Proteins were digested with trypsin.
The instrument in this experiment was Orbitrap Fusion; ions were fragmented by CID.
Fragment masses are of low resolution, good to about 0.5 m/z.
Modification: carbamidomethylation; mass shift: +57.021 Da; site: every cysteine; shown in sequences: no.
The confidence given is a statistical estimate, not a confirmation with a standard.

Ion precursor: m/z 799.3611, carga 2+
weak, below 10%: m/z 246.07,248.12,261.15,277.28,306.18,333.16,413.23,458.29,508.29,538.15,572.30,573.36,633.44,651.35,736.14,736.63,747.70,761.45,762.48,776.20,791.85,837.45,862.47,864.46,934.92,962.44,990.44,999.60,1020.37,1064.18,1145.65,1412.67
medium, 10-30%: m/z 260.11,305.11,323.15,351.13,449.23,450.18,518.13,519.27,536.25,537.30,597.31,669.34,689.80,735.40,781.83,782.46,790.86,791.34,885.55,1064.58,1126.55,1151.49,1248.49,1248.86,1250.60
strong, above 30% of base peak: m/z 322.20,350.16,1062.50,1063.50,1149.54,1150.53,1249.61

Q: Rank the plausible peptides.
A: WYVSPETYDYFK
Certainty: firm

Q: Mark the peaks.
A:
y2-17 277.28
a2 322.20
b2-17 333.16
b2 350.16
b2 iso1 351.13
b3 449.23
b3 iso1 450.18
a4 508.29
b4-18 518.13
b4 536.25
y4 572.30
b5 633.44
y5 735.40
b6 762.48
p-17^2 791.34
y8 1062.50
y9 1149.54
y10 1248.49